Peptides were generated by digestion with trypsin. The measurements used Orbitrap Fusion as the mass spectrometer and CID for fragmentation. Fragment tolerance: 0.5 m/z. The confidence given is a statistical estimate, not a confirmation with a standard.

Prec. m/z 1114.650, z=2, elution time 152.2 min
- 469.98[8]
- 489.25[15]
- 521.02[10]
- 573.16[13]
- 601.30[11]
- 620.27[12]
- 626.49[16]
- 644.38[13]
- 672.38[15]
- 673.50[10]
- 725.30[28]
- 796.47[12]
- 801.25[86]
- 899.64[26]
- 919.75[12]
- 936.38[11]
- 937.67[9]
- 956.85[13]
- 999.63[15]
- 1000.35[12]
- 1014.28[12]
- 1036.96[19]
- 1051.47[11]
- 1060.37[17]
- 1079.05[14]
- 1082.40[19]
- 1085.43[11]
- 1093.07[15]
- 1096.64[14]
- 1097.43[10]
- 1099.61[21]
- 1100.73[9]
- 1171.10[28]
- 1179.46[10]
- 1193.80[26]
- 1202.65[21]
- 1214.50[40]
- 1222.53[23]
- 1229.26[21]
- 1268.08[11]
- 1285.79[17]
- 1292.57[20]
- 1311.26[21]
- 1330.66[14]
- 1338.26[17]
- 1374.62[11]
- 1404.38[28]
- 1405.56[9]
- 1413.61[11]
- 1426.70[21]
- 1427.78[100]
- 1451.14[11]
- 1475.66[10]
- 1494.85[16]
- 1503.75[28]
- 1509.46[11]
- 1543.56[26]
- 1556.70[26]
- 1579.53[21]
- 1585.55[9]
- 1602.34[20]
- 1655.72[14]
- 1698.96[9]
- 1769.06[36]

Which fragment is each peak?
489.25 -> y2 +LK[TMT6plex], 626.49 -> y3 +H, 725.30 -> y4 +V, 937.67 -> y6 +LV, 1330.66 -> y9 +TEY, 1427.78 -> y10 +P, 1556.70 -> y11 +E, 1655.72 -> y12 +V, 1769.06 -> y13 +L, 573.16 -> b3 +[TMT6plex]-TEL, 672.38 -> b4 +V, 801.25 -> b5 +E, 1503.75 -> b11, 644.38 -> a4

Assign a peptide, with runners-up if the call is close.
[TMT6plex]-TELVEPTEYLVVHLK[TMT6plex] (very high)

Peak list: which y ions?
y2, y3, y4, y6, y9, y10, y11, y12 and y13.

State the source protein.
Aminopeptidase N (ANPEP, P15144), residues 153 to 167.

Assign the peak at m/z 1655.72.
The ion y12 gives the peak at m/z 1655.72; it corresponds to the last 12 residues (VEPTEYLVVHLK), charge 1+.